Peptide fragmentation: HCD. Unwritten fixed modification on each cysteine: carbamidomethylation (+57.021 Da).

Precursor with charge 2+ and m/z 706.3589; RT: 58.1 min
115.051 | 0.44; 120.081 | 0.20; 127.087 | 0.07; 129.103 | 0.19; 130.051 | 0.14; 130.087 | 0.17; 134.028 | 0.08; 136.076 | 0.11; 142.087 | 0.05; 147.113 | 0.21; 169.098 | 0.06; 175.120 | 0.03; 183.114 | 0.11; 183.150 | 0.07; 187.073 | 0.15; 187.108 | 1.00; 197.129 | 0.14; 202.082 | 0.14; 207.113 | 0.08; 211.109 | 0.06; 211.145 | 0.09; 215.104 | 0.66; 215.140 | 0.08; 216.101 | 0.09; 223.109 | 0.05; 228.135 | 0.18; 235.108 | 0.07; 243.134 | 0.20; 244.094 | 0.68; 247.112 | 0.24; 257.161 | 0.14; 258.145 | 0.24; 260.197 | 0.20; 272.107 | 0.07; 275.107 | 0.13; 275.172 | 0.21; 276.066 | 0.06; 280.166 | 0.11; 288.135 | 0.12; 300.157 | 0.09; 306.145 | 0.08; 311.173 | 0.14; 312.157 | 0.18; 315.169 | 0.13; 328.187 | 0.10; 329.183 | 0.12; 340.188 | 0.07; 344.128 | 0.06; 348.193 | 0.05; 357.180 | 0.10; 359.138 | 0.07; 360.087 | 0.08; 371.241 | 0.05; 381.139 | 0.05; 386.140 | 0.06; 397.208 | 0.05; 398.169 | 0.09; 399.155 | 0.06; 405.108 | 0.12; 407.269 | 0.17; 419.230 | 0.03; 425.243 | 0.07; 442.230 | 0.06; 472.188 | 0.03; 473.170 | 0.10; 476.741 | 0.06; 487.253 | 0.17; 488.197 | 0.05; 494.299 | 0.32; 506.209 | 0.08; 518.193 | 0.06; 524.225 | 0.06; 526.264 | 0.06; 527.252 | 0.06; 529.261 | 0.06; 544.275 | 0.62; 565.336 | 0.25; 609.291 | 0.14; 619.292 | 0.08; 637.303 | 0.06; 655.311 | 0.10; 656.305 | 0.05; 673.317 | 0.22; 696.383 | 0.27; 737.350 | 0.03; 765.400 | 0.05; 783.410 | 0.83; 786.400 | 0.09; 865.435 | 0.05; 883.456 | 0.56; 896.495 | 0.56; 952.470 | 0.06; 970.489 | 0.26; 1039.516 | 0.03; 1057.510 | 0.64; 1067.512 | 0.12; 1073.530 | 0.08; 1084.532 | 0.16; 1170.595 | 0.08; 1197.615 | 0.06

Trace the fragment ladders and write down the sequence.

Converting the precursor at m/z 706.3589 (2+) to neutral mass gives 1410.703 Da.

For the y series, read from the C-terminus and start from water plus a proton (19.018):
y1 147.113: +128.095 = K
y2 275.172: +128.059 = Q
y4 487.253: +212.081 = possibly D + P (order not shown)
y5 544.275: +57.022 = G
y6 673.317: +129.042 = E
y7 786.400: +113.083 = L/I
y8 883.456: +97.056 = P
y9 970.489: +87.033 = S
y10 1084.532: +114.043 = N
y11 1197.615: +113.083 = L/I
Delta (MH+ - last y): 214.10 = possibly D + V (order not shown)

From the N-terminus, the b series, with one proton (1.007) as its origin:
b2 215.104: +214.097 = possibly D + V (order not shown)
b3 328.187: +113.083 = L/I
b4 442.230: +114.043 = N
b5 529.261: +87.031 = S

What the steps support is [214.097 Da]LNSPLEG[212.081 Da]QK; they leave the rest open. Mass does not tell L from I, so L stands for either.

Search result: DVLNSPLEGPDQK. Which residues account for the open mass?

Gap 214.097 -> DV (214.095)
Gap 212.081 -> PD (212.080)
Total: 1410.699 Da calculated, 1410.703 Da from the precursor.

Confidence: high, 99%
Peak assignments: [(129.103, "y1-18"), (130.087, "y1-17"), (147.113, "y1"), (187.108, "a2"), (215.104, "b2"), (257.161, "y2-18"), (258.145, "y2-17"), (275.172, "y2"), (300.157, "internal LEG"), (315.169, "internal LNS"), (328.187, "b3"), (340.188, "internal PLE"), (397.208, "internal PLEG"), (398.169, "internal GPDQ"), (399.155, "internal EGPD"), (442.230, "b4"), (476.741, "y9-18^2"), (487.253, "y4"), (526.264, "y5-18"), (527.252, "y5-17"), (529.261, "b5"), (544.275, "y5"), (609.291, "b6-17"), (655.311, "y6-18"), (673.317, "y6"), (786.400, "y7"), (883.456, "y8"), (952.470, "y9-18"), (970.489, "y9"), (1067.512, "y10-17"), (1084.532, "y10"), (1197.615, "y11")]